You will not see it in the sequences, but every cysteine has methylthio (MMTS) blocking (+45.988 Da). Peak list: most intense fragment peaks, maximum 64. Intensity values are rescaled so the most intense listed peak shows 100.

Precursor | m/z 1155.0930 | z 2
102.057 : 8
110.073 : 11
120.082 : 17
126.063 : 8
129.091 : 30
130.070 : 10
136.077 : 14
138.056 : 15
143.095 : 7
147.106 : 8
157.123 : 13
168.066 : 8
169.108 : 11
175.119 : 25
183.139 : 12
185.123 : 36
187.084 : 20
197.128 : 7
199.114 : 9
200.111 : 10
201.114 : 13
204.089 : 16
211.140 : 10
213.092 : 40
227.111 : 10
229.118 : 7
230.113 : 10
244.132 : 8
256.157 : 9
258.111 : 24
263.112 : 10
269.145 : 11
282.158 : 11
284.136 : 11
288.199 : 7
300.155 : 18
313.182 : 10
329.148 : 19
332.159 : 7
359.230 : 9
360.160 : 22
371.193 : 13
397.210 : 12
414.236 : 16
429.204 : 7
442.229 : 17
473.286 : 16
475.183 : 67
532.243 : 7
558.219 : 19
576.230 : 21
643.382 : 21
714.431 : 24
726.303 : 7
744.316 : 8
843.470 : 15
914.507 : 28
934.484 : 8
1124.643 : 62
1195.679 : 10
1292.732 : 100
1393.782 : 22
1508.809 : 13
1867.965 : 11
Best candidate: LAAGEPDFDTPAPIAEAGINAIR
Reliability: 99%
Mods: none
Matched intensity: 51%
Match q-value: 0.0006
Residues whose order the peaks leave open: L1-E5, P6-F8, P13-I14, G18-I19, N20-I22
What each peak is: y1 at 175.119; y4 at 473.286; y6 at 643.382; y7 at 714.431; y8 at 843.470; y9 at 914.507; y11 at 1124.643; y12 at 1195.679; y13 at 1292.732; y14 at 1393.782; y15 at 1508.809; y18 at 1867.965; y18^2 at 934.484; b5 at 442.229; a5 at 414.236; int AGE at 258.111; int AAGE at 329.148; int EAGI at 371.193; int PDFD at 475.183; int PDFDT at 576.230; F immonium at 120.082

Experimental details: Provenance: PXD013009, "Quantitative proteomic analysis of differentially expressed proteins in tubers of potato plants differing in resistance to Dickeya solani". Organism: Solanum tuberosum. The proteins were cleaved with trypsin. Instrument for these spectra: Q Exactive.